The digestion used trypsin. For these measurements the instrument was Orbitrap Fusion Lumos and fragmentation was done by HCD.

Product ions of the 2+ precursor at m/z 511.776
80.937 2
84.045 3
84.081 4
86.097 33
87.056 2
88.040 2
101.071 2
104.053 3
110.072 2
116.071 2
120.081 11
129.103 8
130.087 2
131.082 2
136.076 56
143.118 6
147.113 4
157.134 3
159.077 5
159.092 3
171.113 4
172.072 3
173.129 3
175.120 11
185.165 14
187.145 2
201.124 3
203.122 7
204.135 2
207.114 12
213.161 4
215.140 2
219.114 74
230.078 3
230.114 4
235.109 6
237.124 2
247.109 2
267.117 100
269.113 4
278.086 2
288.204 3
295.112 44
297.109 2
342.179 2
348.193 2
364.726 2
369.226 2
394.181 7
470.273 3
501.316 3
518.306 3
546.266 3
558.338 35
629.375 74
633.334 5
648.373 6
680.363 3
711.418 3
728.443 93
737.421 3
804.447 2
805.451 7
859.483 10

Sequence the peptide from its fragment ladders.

A precursor at m/z 511.776 with charge 2+ means a neutral mass of 1021.537 Da.

From the C-terminus, the y series, with water plus one proton (19.018) as its origin:
y1 175.120: +156.102 = R
y2 288.204: +113.084 = L/I
y4 501.316: +213.112 = possibly G + R, or N + V (order not shown)
y5 558.338: +57.022 = G
y6 629.375: +71.037 = A
y7 728.443: +99.068 = V
y8 859.483: +131.040 = M
Remaining mass between the last y ion and MH+: 163.06 = Y

b ladder from the N-terminus, baseline proton = 1.007:
b2 295.112: +294.105 = possibly F + M(+15.99), or M + Y (order not shown)
b3 394.181: +99.069 = V

From these steps alone: YMVAG{213.112}LR. L = Leu or Ile.

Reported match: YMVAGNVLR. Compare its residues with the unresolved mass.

NV weighs 213.111, for the gap of 213.112.
The whole peptide comes to 1021.538 Da, against 1021.537 measured.

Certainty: very strong
Interpreted peaks:
86.097	Imm-L/I
87.056	Imm-N
104.053	Imm-M
136.076	Imm-Y
143.118	int VA-CO
171.113	int VA
172.072	int GN
175.120	y(1)
185.165	int VL-CO
213.161	int VL
267.117	a(2)
288.204	y(2)
295.112	b(2)
342.179	int VAGN
364.726	y(7)++
394.181	b(3)
501.316	y(4)
558.338	y(5)
629.375	y(6)
711.418	y(7)-NH3
728.443	y(7)
859.483	y(8)